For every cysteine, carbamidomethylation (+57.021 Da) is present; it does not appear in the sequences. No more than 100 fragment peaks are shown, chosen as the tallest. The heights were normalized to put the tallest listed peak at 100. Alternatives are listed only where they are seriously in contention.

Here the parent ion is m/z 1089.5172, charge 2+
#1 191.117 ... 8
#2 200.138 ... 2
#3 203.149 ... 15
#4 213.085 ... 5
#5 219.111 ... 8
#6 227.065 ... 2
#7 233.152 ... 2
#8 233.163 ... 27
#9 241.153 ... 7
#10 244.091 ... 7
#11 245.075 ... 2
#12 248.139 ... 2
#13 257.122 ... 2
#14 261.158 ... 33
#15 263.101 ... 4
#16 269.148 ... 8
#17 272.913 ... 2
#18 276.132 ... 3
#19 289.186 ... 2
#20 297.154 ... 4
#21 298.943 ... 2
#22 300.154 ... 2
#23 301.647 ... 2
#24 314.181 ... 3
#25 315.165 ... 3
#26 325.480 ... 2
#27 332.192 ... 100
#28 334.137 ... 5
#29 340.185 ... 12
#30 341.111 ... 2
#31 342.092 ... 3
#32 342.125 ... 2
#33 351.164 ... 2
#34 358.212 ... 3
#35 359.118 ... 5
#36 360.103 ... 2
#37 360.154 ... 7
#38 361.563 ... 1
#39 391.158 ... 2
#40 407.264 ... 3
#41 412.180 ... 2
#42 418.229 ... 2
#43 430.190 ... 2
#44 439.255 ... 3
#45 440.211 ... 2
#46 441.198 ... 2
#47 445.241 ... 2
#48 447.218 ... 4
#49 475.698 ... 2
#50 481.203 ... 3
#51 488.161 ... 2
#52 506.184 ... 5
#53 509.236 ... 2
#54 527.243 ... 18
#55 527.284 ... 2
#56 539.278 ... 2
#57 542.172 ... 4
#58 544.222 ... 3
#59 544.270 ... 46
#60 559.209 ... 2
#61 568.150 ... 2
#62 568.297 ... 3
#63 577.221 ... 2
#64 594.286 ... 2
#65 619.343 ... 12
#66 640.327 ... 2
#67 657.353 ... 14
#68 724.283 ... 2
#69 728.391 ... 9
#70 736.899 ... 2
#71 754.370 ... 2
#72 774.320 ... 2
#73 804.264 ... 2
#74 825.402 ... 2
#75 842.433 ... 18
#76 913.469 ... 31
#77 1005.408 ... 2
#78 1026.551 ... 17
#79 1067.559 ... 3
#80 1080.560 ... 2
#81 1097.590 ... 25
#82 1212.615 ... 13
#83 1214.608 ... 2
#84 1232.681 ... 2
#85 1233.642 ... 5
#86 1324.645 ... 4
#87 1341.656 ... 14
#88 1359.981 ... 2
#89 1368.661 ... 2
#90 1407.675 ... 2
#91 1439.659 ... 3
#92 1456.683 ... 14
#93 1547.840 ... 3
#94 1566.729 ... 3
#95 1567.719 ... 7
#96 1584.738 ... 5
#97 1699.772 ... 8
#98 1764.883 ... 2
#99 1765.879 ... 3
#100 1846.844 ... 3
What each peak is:
| m/z | ion |
|---|---|
| 203.149 | y1 |
| 447.218 | y3 |
| 544.270 | y4 |
| 657.353 | y5 |
| 728.391 | y6 |
| 842.433 | y7 |
| 913.469 | y8 |
| 1026.551 | y9 |
| 1097.590 | y10 |
| 1212.615 | y11 |
| 1341.656 | y12 |
| 1456.683 | y13 |
| 1584.738 | y14 |
| 1699.772 | y15 |
| 261.158 | b2 |
| 332.192 | b3 |
| 594.286 | b5 |
| 1846.844 | b17 |
| 315.165 | y2-17 |
| 430.190 | y3-17 |
| 527.243 | y4-17 |
| 640.327 | y5-17 |
| 825.402 | y7-17 |
| 1080.560 | y10-17 |
| 1439.659 | y13-17 |
| 1566.729 | y14-18 |
| 1567.719 | y14-17 |
| 314.181 | b3-18 |
| 233.163 | a2 |
| 191.117 | int FA-28 |
| 213.085 | int PD |
| 219.111 | int FA |
| 227.065 | int DE-18 |
| 244.091 | int DQ |
| 245.075 | int DE |
| 257.122 | int ANA |
| 263.101 | int FD |
| 300.154 | int DAL |
| 334.137 | int AFD |
| 342.092 | int DED-18 |
| 342.125 | int PDE |
| 359.118 | int DQD |
| 360.103 | int DED |
| 391.158 | int FDQ |
| 481.203 | int FAFD |
| 488.161 | int DQDE |
| 506.184 | int FDQD |
Proposed peptide: LFAFDQDEDALANALPDER(me2) (prob. 0.90)
Mods: dimethylation on R19
Elemental formula: C96H144N24O34
Monoisotopic mass: 2177.0277 Da
Mass error: -3.6 ppm
Cleavages seen: 17 of 18
Organism: Flavobacterium johnsoniae
Order not fixed by the main ion series: L1-F2

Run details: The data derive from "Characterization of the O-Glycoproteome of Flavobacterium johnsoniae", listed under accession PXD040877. The sample derives from Flavobacterium johnsoniae UW101. Sample details: strain: UW101; material: soluble fraction; extract: SDS-PAGE gel bands, trypsin digest. Proteolytic enzyme: trypsin. The instrument was Orbitrap Fusion Lumos.